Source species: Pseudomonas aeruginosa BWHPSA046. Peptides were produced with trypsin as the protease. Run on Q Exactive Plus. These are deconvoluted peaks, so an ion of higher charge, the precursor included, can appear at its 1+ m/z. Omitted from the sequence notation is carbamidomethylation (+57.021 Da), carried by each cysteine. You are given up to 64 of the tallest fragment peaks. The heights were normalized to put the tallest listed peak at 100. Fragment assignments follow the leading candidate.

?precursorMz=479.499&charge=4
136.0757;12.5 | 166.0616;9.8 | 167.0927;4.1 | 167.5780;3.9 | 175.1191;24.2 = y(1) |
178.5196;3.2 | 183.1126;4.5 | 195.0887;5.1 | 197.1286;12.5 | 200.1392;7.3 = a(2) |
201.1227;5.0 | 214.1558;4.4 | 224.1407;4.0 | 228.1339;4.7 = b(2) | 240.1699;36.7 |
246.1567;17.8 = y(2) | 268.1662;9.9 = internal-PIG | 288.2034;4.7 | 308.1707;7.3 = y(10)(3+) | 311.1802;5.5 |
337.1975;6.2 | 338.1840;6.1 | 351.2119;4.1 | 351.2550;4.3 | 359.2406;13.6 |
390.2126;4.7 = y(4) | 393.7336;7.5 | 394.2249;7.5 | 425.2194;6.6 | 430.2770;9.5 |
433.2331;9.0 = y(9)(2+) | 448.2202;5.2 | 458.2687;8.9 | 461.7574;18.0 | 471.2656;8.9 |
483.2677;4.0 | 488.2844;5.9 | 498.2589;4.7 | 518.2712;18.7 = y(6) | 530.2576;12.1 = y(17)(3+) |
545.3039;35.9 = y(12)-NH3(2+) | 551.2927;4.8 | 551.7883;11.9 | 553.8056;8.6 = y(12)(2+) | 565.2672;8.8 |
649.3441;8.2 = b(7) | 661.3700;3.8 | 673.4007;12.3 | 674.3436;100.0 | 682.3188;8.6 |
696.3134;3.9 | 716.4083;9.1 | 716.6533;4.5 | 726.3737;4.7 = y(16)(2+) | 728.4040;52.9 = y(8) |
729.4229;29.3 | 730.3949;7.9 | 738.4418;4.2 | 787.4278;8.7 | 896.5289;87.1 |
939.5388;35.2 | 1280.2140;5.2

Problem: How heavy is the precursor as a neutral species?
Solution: Taking the proton mass 1.00728 off the m/z and then multiplying by 4 gives 1913.967 Da.

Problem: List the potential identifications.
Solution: LNVHGGACALGHPIGASGAR
Posterior probability: 0.99